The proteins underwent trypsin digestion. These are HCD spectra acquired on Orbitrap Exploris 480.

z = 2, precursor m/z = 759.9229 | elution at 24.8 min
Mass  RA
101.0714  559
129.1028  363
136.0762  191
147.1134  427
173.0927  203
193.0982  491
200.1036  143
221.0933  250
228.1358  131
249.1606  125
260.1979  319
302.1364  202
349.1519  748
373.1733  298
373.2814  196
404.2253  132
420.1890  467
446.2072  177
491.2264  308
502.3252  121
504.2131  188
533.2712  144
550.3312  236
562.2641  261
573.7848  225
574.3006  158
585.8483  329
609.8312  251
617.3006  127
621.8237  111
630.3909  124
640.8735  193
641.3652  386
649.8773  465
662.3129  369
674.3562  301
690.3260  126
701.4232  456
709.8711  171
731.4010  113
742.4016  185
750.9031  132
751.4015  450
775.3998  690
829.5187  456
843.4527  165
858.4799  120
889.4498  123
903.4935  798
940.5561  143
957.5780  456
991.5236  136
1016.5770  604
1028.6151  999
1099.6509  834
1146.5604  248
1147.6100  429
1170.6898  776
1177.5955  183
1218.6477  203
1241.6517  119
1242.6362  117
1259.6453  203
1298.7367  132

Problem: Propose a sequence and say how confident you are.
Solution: GYQAAAQKAQELLK, probability 0.99

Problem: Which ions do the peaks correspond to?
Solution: 147.1134 = y1 | 260.1979 = y2 | 373.2814 = y3 | 502.3252 = y4 | 630.3909 = y5 | 701.4232 = y6 | 829.5187 = y7 | 957.5780 = y8 | 1028.6151 = y9 | 1099.6509 = y10 | 550.3312 = y10^2 | 1170.6898 = y11 | 585.8483 = y11^2 | 1298.7367 = y12 | 649.8773 = y12^2 | 221.0933 = b2 | 349.1519 = b3 | 420.1890 = b4 | 491.2264 = b5 | 562.2641 = b6 | 690.3260 = b7 | 889.4498 = b9 | 1146.5604 = b11 | 573.7848 = b11^2 | 1259.6453 = b12 | 129.1028 = y1-H2O | 940.5561 = y8-NH3 | 640.8735 = y12-H2O^2 | 641.3652 = y12-NH3^2 | 193.0982 = a2 | 751.4015 = p-NH3^2 | 200.1036 = int QA | 101.0714 = imm(Q) | 136.0762 = imm(Y)
Likely co-fragmented peptide: TAEAMLKIEEATGR [z=2] - 173.0927 = b2 | 302.1364 = b3 | 373.1733 = b4 | 404.2253 = y4 | 504.2131 = b5 | 533.2712 = y5 | 617.3006 = b6 | 662.3129 = y6 | 775.3998 = y7 | 858.4799 = b8 | 903.4935 = y8 | 1016.5770 = y9